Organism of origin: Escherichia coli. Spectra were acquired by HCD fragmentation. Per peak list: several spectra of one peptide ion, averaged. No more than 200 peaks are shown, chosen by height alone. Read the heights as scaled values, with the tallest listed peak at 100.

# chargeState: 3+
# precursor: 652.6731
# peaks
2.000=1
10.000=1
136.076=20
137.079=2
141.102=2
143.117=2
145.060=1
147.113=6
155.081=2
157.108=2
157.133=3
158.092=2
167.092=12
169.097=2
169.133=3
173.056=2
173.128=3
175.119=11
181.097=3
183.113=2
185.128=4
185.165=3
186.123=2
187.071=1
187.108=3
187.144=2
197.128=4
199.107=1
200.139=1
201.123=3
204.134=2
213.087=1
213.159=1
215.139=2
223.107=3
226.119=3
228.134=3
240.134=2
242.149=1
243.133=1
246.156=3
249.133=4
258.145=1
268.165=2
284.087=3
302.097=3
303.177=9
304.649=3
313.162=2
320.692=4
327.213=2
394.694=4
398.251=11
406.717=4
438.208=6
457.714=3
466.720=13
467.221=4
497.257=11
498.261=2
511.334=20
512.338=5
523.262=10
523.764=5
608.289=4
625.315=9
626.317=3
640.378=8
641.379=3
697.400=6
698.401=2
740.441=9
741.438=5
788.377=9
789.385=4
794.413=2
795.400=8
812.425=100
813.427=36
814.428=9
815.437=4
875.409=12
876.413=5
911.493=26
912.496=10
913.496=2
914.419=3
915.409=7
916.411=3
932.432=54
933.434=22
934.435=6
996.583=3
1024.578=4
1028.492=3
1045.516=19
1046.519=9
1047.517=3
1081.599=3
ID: RVAALEGDVLGSYQH(+57.02)GAR [0.99]
Modifications: carbamidomethylation on H15 | Calculated mass: 1954.9973 Da | Bond coverage: 15 of 17 | From protein: Elongation factor Ts (tsf, P0A6P1) | Location: 134-151 | Organism: Escherichia coli
Explained peaks:
| m/z | ion |
|---|---|
| 136.08 | immonium Y |
| 137.08 | immonium Y 13C |
| 145.06 | int(GS) |
| 157.11 | y1-H2O+ |
| 157.13 | int(AL-CO) |
| 158.09 | y1-NH3+ |
| 173.06 | int(GD) |
| 175.12 | y1+ |
| 185.13 | int(AL) |
| 185.17 | int(VL-CO) |
| 187.07 | int(EG) |
| 213.16 | int(VL) |
| 215.14 | int(LE-CO) |
| 240.13 | int(LGS-H2O) |
| 242.15 | int(VAA) |
| 243.13 | int(LE) |
| 246.16 | y2+ |
| 249.13 | y4++ |
| 258.15 | int(LGS) |
| 284.09 | int(EGD-H2O) |
| 302.10 | int(EGD) |
| 303.18 | y3+ |
| 304.65 | y5-NH3++ |
| 313.16 | y5++ |
| 320.69 | b6++ |
| 327.21 | b3+ |
| 394.69 | y6++ |
| 398.25 | b4+ |
| 406.72 | b8++ |
| 438.21 | y7++ |
| 457.71 | y8-H2O++ |
| 466.72 | y8++ |
| 467.22 | y8++ 13C |
| 497.26 | y4+ |
| 498.26 | y4+ 13C |
| 511.33 | b5+ |
| 512.34 | b5+ 13C |
| 523.26 | y9++ |
| 523.76 | y9++ 13C |
| 608.29 | y5-NH3+ |
| 625.32 | y5+ |
| 626.32 | y5+ 13C |
| 640.38 | b6+ |
| 641.38 | b6+ 13C |
| 697.40 | b7+ |
| 698.40 | b7+ 13C |
| 788.38 | y6+ |
| 789.39 | y6+ 13C |
| 794.41 | b8-H2O+ |
| 795.40 | b8-NH3+ |
| 812.43 | b8+ |
| 813.43 | b8+ 13C |
| 814.43 | b8+ 13C2 |
| 815.44 | b8+ 13C3 |
| 875.41 | y7+ |
| 876.41 | y7+ 13C |
| 911.49 | b9+ |
| 912.50 | b9+ 13C |
| 913.50 | b9+ 13C2 |
| 914.42 | y8-H2O+ |
| 915.41 | y8-NH3+ |
| 916.41 | y8-NH3+ 13C |
| 932.43 | y8+ |
| 933.43 | y8+ 13C |
| 934.44 | y8+ 13C2 |
| 996.58 | a10+ |
| 1024.58 | b10+ |
| 1028.49 | y9-NH3+ |
| 1045.52 | y9+ |
| 1046.52 | y9+ 13C |
| 1047.52 | y9+ 13C2 |
| 1081.60 | b11+ |